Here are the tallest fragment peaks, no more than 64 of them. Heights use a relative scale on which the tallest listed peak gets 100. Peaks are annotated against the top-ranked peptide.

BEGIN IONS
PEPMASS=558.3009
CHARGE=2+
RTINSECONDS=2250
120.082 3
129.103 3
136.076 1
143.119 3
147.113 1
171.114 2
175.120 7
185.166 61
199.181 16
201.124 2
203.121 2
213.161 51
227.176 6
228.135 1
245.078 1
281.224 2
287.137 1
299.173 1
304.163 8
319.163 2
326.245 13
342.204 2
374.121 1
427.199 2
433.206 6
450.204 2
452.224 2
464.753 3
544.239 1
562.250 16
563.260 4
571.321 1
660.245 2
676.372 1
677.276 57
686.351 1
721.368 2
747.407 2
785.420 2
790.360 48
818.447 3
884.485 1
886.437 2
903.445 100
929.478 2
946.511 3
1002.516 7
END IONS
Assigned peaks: y1 +R (175.120) | y2 +E (304.163) | y3 +E (433.206) | y4 +E (562.250) | y5 +D (677.276) | y6 +I (790.360) | y7 +L (903.445) | y7 2+ (452.224) | y8 +V (1002.516) | b2 +LV (213.161) | b3 +L (326.245) | y2-NH3 (287.137) | y4-H2O (544.239) | y5-NH3 (660.245) | a2 (185.166) | int LI-CO (199.181) | int LI (227.176) | int DE (245.078) | int LID (342.204) | int DEE (374.121)
Top hit: LVLIDEEER, probability 99%
Theoretical neutral mass: 1114.5870 Da | Backbone bonds with an ion: 8 of 8 | Protein: Vacuolar protein sorting-associated protein 26B (VPS26B, Q4G0F5) | Residues: 274-282 | Species: Homo sapiens | Measured neutral mass: 1114.587 Da

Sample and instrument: The analysed material came from Homo sapiens. Fragmentation: HCD.